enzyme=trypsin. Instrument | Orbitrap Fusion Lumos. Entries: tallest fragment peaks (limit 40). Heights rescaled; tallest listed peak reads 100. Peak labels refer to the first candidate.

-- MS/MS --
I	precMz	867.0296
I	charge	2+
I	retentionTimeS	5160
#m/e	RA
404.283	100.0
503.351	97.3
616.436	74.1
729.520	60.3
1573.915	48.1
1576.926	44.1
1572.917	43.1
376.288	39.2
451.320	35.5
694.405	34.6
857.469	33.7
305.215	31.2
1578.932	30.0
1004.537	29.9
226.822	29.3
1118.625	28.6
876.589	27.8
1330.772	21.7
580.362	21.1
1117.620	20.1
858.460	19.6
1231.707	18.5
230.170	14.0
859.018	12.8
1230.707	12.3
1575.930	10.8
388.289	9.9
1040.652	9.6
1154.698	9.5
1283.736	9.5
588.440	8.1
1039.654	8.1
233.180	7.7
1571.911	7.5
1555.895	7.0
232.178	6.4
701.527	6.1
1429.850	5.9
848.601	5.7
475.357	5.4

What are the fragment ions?
305.215 -> tag ion, 376.288 -> a1, 404.283 -> b1, 451.320 -> y1, 475.357 -> a2, 503.351 -> b2, 580.362 -> y2, 588.440 -> a3, 616.436 -> b3, 694.405 -> y3, 701.527 -> a4, 729.520 -> b4, 857.469 -> y4, 876.589 -> b5, 1004.537 -> y5, 1039.654 -> b6, 1040.652 -> b6 M+1, 1117.620 -> y6, 1230.707 -> y7, 1231.707 -> y7 M+1

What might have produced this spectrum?
[TMTpro]-VVILFYNEK[TMTpro] - 0.99

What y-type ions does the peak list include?
y1, y2, y3, y4, y5, y6 and y7.

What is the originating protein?
Elongation factor P (efp, Q6MKB4), residues 111 to 119.

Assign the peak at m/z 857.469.
Ion y4 is the peak at m/z 857.469: the last 4 residues (YNEK), charge 1+.